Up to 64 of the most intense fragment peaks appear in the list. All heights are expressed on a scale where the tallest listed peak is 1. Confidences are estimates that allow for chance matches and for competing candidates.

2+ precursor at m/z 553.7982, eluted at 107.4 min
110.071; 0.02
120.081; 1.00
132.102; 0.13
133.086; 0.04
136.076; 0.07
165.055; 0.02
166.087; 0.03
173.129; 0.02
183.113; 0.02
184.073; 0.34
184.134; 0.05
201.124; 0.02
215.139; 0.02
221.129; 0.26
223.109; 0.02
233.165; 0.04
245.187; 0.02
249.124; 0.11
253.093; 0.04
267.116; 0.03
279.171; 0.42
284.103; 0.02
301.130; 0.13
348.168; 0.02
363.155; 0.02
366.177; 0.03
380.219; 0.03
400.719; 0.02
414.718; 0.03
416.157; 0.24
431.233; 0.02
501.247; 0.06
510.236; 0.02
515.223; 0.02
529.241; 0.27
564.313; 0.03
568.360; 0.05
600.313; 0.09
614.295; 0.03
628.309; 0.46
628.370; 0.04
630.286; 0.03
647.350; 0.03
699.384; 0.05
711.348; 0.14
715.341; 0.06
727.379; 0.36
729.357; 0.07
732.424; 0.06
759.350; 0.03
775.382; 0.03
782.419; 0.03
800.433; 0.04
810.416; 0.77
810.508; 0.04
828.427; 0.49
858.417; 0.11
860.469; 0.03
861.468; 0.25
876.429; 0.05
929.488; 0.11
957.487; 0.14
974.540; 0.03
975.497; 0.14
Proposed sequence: YHDIVVTFL
Estimated probability: 0.99
Modified residues: none | Chemical formula: C54H79N11O14 | Error: +0.9 ppm | Backbone bonds with an ion: 7 of 8 | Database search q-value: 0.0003 | Protein match: TBC1 domain family member 20 (TBC1D20, Q96BZ9) | Protein's organism: Homo sapiens | Neutral mass: 1105.582 Da
Ions assigned:
y1 +L: 132.102
y2 +F: 279.171
y3 +T: 380.219
b2 +YH: 301.130
b3 +D: 416.157
b4 +I: 529.241
b5 +V: 628.309
b6 +V: 727.379
b7 +T: 828.427
b7 2+: 414.718
b8 +F: 975.497
b7-H2O: 810.416
b8-H2O: 957.487
a4: 501.247
a5: 600.313
a6: 699.384
a7: 800.433
int. VT-CO: 173.129
int. VT-H2O: 183.113
int. VT: 201.124
int. TF-CO: 221.129
int. TF: 249.124
int. HD: 253.093
int. HDI: 366.177
immonium H: 110.071
immonium F: 120.081
immonium Y: 136.076

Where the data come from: The analysed material came from Homo sapiens. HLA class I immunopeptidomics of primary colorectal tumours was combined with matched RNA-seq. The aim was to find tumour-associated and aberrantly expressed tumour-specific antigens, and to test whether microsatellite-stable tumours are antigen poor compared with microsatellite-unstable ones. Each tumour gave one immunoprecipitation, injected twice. Sample conditions: material: primary tumor tissue (colon); clinical group: colorectal adenocarcinoma; extract: HLA class I peptides (W6/32 immunoprecipitation). Take into account that no protease digestion was applied to these peptides. The instrument in this experiment was Orbitrap Ascend.